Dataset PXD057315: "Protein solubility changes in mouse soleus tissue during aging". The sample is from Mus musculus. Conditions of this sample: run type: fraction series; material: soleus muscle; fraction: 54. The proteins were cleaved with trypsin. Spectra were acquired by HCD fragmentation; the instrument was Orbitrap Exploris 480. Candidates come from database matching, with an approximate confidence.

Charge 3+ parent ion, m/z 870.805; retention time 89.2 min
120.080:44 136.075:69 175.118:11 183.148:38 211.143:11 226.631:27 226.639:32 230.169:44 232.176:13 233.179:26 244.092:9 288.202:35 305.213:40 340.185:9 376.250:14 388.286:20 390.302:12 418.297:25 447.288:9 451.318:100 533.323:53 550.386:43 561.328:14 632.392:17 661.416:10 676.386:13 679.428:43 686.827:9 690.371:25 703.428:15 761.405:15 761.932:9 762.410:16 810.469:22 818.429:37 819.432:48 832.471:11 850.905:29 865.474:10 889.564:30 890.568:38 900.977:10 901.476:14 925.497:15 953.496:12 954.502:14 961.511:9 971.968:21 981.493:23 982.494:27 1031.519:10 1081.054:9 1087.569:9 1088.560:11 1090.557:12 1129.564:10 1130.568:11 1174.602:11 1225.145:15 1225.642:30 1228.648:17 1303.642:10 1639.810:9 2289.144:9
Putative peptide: [TMTpro]-IDVAEEEK[TMTpro]YDMEVK[TMTpro]
P(correct): 0.99
Calculated mass: 2609.4080 Da
Explained intensity: 41%
Species: Mus musculus
Residues whose order the peaks leave open: none
Peak assignments: {"451.318": "y1 +K[TMTpro]", "550.386": "y2 +V", "679.428": "y3 +E", "810.469": "y4 +M", "925.497": "y5 +D", "1088.560": "y6 +Y", "954.502": "y10²⁺", "418.297": "b1 +[TMTpro]-I", "533.323": "b2 +D", "632.392": "b3 +V", "703.428": "b4 +A", "832.471": "b5 +E", "961.511": "b6 +E", "1090.557": "b7 +E", "761.932": "b8²⁺ +K[TMTpro]", "900.977": "b10²⁺ +YD", "661.416": "y3-H2O", "981.493": "y11-NH3²⁺", "390.302": "a1", "136.075": "immonium Y", "305.213": "tag ion", "901.476": "b10²⁺ M+1"}